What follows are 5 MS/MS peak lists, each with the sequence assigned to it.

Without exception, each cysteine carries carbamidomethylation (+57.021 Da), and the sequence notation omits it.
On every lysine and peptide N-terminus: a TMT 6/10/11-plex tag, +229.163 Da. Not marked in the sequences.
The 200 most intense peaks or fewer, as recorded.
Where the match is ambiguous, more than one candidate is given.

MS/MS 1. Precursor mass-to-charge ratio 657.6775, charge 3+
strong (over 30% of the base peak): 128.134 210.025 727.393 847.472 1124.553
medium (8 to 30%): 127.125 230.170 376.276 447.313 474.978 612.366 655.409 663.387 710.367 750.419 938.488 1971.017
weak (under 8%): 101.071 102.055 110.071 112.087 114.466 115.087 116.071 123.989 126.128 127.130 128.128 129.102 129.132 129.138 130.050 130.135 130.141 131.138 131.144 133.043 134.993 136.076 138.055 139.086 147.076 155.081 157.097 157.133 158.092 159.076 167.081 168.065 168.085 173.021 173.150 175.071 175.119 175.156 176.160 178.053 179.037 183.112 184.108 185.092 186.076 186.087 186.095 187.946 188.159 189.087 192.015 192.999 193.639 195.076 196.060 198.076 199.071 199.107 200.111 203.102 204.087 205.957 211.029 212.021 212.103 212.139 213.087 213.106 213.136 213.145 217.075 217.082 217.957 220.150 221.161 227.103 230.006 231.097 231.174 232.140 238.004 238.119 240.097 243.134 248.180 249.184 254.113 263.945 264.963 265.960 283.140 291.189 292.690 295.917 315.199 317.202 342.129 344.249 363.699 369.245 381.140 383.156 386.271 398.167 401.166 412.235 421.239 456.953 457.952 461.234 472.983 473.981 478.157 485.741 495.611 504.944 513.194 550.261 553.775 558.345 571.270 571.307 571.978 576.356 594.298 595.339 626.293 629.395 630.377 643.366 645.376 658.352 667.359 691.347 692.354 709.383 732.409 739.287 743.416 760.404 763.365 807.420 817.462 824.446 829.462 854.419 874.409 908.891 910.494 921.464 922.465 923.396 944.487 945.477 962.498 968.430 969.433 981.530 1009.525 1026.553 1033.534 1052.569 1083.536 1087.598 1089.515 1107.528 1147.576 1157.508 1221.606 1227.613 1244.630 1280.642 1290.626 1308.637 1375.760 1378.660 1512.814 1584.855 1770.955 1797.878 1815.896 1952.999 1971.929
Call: RPEDPNADPSSEAK
Posterior probability: 0.99
Formula: C77[13C]8H137N21[15N]2O30; Error: -0.2 ppm; Explained intensity: 72%; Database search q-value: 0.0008; Measured neutral mass: 1970.011 Da
Explained peaks: 376.28 [y1], 447.31 [y2], 576.36 [y3], 663.39 [y4], 750.42 [y5], 847.47 [y6], 962.50 [y7], 1033.53 [y8], 1147.58 [y9], 1244.63 [y10], 386.27 [b1], 193.64 [b1^2], 612.37 [b3], 727.39 [b4], 824.45 [b5], 938.49 [b6], 1009.53 [b7], 1124.55 [b8], 1221.61 [b9], 1308.64 [b10], 558.35 [y3-18], 645.38 [y4-18], 732.41 [y5-18], 829.46 [y6-18], 944.49 [y7-18], 945.48 [y7-17], 1227.61 [y10-17], 595.34 [b3-17], 709.38 [b4-18], 710.37 [b4-17], 807.42 [b5-17], 921.46 [b6-17], 461.23 [b6-17^2], 1107.53 [b8-17], 553.78 [b8-18^2], 1290.63 [b10-18], 910.49 [a6], 981.53 [a7], 1280.64 [a10], 1971.02 [parent], 147.08 [internal SS-28], 157.10 [internal PS-28], 158.09 [internal NA-28], 167.08 [internal PS-18], 175.07 [internal SS], 184.11 [internal PN-28], 185.09 [internal PS], 186.09 [internal NA], 189.09 [internal SE-28], 199.07 [internal SE-18], 199.11 [internal PE-28], 212.10 [internal PN], 213.09 [internal DP], 217.08 [internal SE], 227.10 [internal PE], 283.14 [internal PNA], 342.13 [internal PED], 398.17 [internal DPNA], 401.17 [internal PSSE], 102.06 [E immonium], 112.09 [R-17 immonium], 230.17 [intact tag], 126.13 [reporter ion], 127.13 [reporter ion], 127.13 [reporter ion], 128.13 [reporter ion], 128.13 [reporter ion], 129.13 [reporter ion], 129.14 [reporter ion], 130.14 [reporter ion], 130.14 [reporter ion], 131.14 [reporter ion], 131.14 [reporter ion], 168.09 [internal PS-18 iso1], 186.10 [internal PS iso1], 213.11 [internal PN iso1], 231.17 [intact tag iso1], 922.47 [b6-17 iso1]

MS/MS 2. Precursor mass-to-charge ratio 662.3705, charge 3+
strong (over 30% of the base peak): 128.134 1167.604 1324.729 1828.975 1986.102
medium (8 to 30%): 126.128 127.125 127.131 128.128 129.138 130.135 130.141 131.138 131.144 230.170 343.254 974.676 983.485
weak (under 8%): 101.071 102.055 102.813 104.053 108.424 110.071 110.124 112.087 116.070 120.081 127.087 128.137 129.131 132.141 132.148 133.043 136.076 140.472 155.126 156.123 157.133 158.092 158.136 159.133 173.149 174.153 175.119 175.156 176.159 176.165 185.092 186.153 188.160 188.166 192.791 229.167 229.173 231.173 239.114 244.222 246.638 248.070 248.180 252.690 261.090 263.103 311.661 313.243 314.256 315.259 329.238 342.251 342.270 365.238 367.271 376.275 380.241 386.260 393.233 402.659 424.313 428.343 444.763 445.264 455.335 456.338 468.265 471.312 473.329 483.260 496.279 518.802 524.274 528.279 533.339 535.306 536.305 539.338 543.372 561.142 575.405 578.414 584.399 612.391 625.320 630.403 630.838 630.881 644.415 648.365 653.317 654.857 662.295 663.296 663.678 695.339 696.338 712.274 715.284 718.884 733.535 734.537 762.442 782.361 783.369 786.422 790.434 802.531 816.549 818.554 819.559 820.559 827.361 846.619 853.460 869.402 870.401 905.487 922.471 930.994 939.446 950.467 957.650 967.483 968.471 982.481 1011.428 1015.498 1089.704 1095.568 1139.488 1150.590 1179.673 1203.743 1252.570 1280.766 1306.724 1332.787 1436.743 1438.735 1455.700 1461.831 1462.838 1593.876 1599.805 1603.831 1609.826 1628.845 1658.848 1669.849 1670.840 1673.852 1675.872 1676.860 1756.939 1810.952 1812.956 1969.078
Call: YMEENDQLKK
Posterior probability: 0.90
Formula: C79[13C]12H148N17[15N]3O26S; Error: -0.6 ppm; Explained intensity: 47%; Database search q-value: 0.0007; Measured neutral mass: 1984.090 Da
Explained peaks: 376.28 [y1], 733.54 [y2], 367.27 [y2^2], 846.62 [y3], 974.68 [y4], 1089.70 [y5], 1203.74 [y6], 1332.79 [y7], 1461.83 [y8], 393.23 [b1], 524.27 [b2], 653.32 [b3], 782.36 [b4], 1011.43 [b6], 1139.49 [b7], 1252.57 [b8], 1609.83 [b9], 957.65 [y4-17], 365.24 [a1], 496.28 [a2], 625.32 [a3], 101.07 [Q immonium], 102.06 [E immonium], 104.05 [M immonium], 136.08 [Y immonium], 230.17 [intact tag], 126.13 [reporter ion], 127.13 [reporter ion], 127.13 [reporter ion], 128.13 [reporter ion], 128.13 [reporter ion], 128.14 [reporter ion], 129.13 [reporter ion], 129.14 [reporter ion], 130.14 [reporter ion], 130.14 [reporter ion], 131.14 [reporter ion], 131.14 [reporter ion], 132.14 [reporter ion iso1], 132.15 [reporter ion iso1], 231.17 [intact tag iso1], 1462.84 [y8 iso1]

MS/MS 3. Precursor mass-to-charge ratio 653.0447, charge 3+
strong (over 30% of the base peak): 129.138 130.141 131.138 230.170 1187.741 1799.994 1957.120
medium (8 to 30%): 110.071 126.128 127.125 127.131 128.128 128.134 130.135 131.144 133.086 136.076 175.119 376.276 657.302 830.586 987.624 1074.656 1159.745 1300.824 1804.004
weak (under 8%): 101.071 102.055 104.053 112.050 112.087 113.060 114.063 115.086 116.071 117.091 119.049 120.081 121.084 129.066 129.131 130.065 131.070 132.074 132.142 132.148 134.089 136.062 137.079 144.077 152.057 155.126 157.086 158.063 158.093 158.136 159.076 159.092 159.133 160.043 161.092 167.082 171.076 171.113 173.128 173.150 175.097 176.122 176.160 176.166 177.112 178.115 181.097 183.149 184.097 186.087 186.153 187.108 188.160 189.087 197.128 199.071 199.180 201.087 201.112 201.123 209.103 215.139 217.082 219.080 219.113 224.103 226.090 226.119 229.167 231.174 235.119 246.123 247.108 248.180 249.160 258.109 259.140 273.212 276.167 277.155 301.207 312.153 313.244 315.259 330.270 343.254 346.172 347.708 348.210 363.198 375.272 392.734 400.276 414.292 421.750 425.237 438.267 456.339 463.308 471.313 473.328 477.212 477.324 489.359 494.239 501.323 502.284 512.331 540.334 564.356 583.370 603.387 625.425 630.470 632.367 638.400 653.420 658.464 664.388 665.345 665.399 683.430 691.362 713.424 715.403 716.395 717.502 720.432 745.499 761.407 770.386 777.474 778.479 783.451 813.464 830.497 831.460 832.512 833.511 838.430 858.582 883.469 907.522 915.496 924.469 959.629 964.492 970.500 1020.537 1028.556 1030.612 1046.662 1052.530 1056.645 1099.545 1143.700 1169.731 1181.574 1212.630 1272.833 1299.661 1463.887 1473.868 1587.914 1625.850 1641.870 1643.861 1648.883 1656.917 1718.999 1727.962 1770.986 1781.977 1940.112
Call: AKSLESLIYMSTR
Posterior probability: 0.99
Formula: C81[13C]8H151N19[15N]2O25S; Error: +0.1 ppm; Explained intensity: 64%; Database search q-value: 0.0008; Measured neutral mass: 1956.112 Da
Explained peaks: 175.12 [y1], 276.17 [y2], 363.20 [y3], 494.24 [y4], 657.30 [y5], 770.39 [y6], 883.47 [y7], 970.50 [y8], 1099.55 [y9], 1212.63 [y10], 1299.66 [y11], 1656.92 [y12], 301.21 [b1], 658.46 [b2], 745.50 [b3], 858.58 [b4], 987.62 [b5], 1074.66 [b6], 1187.74 [b7], 1300.82 [b8], 1463.89 [b9], 158.09 [y1-17], 259.14 [y2-17], 346.17 [y3-17], 477.21 [y4-17], 1056.65 [b6-18], 1169.73 [b7-18], 273.21 [a1], 630.47 [a2], 717.50 [a3], 830.59 [a4], 959.63 [a5], 1046.66 [a6], 1159.75 [a7], 1272.83 [a8], 1957.12 [parent], 102.06 [E immonium], 104.05 [M immonium], 112.09 [R-17 immonium], 136.08 [Y immonium], 230.17 [intact tag], 126.13 [reporter ion], 127.13 [reporter ion], 127.13 [reporter ion], 128.13 [reporter ion], 128.13 [reporter ion], 129.13 [reporter ion], 129.14 [reporter ion], 130.14 [reporter ion], 130.14 [reporter ion], 131.14 [reporter ion], 131.14 [reporter ion], 132.14 [reporter ion iso1], 132.15 [reporter ion iso1], 137.08 [Y immonium iso1], 176.12 [y1 iso1], 231.17 [intact tag iso1]

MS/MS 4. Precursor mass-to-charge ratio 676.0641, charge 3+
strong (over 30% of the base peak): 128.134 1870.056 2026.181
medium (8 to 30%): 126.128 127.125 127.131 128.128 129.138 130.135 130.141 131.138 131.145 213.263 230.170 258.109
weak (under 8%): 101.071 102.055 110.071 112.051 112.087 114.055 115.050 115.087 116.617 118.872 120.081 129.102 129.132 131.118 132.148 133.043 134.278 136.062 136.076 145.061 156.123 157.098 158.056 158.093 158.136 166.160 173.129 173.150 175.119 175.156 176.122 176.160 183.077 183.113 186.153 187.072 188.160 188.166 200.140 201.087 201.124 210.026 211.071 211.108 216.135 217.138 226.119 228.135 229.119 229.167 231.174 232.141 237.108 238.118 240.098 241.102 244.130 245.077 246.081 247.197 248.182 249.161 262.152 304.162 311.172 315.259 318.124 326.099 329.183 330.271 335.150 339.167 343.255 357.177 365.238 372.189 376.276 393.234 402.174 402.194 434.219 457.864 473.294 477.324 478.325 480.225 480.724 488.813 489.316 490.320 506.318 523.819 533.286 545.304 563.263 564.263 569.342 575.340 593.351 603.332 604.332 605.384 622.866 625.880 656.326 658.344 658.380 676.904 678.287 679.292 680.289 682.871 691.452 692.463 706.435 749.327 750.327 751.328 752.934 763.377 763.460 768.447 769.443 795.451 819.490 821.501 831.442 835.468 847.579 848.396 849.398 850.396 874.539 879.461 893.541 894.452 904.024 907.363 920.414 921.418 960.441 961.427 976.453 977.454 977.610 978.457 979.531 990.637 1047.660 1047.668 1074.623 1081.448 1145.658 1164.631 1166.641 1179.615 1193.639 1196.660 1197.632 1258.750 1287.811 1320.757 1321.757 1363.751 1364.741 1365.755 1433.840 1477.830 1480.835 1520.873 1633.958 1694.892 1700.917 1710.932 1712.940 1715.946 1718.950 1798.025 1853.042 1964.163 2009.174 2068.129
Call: YISIGSEAEKNK
Posterior probability: 0.99
Formula: C82[13C]12H155N18[15N]3O27; Error: -0.5 ppm; Explained intensity: 62%; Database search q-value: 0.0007; Measured neutral mass: 2025.170 Da
Explained peaks: 376.28 [y1], 490.32 [y2], 847.58 [y3], 488.81 [y4^2], 1047.66 [y5], 1320.76 [y8], 1433.84 [y9], 1520.87 [y10], 1633.96 [y11], 393.23 [b1], 506.32 [b2], 593.35 [b3], 706.44 [b4], 763.46 [b5], 979.53 [b7], 1179.62 [b9], 473.29 [y2-17], 575.34 [b3-18], 365.24 [a1], 478.33 [a2], 2026.18 [parent], 102.06 [E immonium], 136.08 [Y immonium], 230.17 [intact tag], 126.13 [reporter ion], 127.13 [reporter ion], 127.13 [reporter ion], 128.13 [reporter ion], 128.13 [reporter ion], 129.13 [reporter ion], 129.14 [reporter ion], 130.14 [reporter ion], 130.14 [reporter ion], 131.14 [reporter ion], 131.15 [reporter ion], 132.15 [reporter ion iso1], 231.17 [intact tag iso1], 1321.76 [y8 iso1]

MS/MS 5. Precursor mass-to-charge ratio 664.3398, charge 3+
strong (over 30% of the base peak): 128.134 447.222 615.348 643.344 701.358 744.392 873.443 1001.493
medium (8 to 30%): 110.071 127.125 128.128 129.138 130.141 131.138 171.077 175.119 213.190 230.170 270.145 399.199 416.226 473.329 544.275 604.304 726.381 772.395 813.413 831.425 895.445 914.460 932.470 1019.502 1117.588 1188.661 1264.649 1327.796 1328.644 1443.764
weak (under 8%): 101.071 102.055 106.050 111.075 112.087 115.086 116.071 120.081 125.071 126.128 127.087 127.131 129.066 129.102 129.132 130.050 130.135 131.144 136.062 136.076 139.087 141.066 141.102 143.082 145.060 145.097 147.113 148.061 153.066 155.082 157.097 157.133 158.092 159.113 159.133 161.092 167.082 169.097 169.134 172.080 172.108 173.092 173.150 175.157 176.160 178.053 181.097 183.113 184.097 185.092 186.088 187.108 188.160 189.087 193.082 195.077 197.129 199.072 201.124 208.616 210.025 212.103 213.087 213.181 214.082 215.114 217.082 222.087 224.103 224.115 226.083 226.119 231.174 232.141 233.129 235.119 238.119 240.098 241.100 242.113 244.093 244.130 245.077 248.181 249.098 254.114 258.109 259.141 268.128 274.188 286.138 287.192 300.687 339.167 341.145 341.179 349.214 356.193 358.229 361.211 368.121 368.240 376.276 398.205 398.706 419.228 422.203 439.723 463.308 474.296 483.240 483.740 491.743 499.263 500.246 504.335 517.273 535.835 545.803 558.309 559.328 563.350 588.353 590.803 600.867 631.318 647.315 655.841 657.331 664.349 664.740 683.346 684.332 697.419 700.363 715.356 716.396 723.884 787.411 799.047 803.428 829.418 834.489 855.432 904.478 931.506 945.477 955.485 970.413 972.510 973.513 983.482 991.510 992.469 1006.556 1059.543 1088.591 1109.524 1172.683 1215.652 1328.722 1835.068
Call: GCPVTSTSVTAPSTPSGR
Posterior probability: 0.99
Formula: C79[13C]4H140N23[15N]O30S; Error: -0.8 ppm; Explained intensity: 69%; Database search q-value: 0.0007; Measured neutral mass: 1989.998 Da
Explained peaks: 175.12 [y1], 232.14 [y2], 416.23 [y4], 208.62 [y4^2], 517.27 [y5], 259.14 [y5^2], 604.30 [y6], 701.36 [y7], 772.40 [y8], 873.44 [y9], 972.51 [y10], 1059.54 [y11], 287.19 [b1], 447.22 [b2], 544.28 [b3], 643.34 [b4], 744.39 [b5], 831.43 [b6], 932.47 [b7], 1019.50 [b8], 158.09 [y1-17], 215.11 [y2-17], 399.20 [y4-17], 499.26 [y5-18], 500.25 [y5-17], 683.35 [y7-18], 684.33 [y7-17], 855.43 [y9-18], 955.49 [y10-17], 726.38 [b5-18], 813.41 [b6-18], 914.46 [b7-18], 1001.49 [b8-18], 419.23 [a2], 615.35 [a4], 716.40 [a5], 803.43 [a6], 904.48 [a7], 991.51 [a8], 141.10 [internal AP-28], 145.06 [internal SG], 145.10 [internal TA-28], 155.08 [internal TA-18], 157.10 [internal PS-28], 159.11 [internal SV-28], 161.09 [internal TS-28], 167.08 [internal PS-18], 169.10 [internal AP], 169.13 [internal PV-28], 171.08 [internal TS-18], 173.09 [internal TA], 183.11 [internal VT-18], 185.09 [internal PS], 187.11 [internal SV], 189.09 [internal TS], 197.13 [internal PV], 201.12 [internal VT], 224.10 [internal PSG-18], 242.11 [internal PSG], 268.13 [internal PST-18], 270.15 [internal TAP], 286.14 [internal PST], 112.09 [R-17 immonium], 230.17 [intact tag], 126.13 [reporter ion], 127.13 [reporter ion], 127.13 [reporter ion], 128.13 [reporter ion], 128.13 [reporter ion], 129.13 [reporter ion], 129.14 [reporter ion], 130.14 [reporter ion], 130.14 [reporter ion], 131.14 [reporter ion], 131.14 [reporter ion], 172.08 [internal TS-18 iso1], 231.17 [intact tag iso1]

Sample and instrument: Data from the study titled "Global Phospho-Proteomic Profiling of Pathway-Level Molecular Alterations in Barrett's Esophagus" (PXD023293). Sample: Homo sapiens. Proteolysis: trypsin. Recorded on Q Exactive HF-X. Charge deconvolution was applied to those fragments whose charge was readable.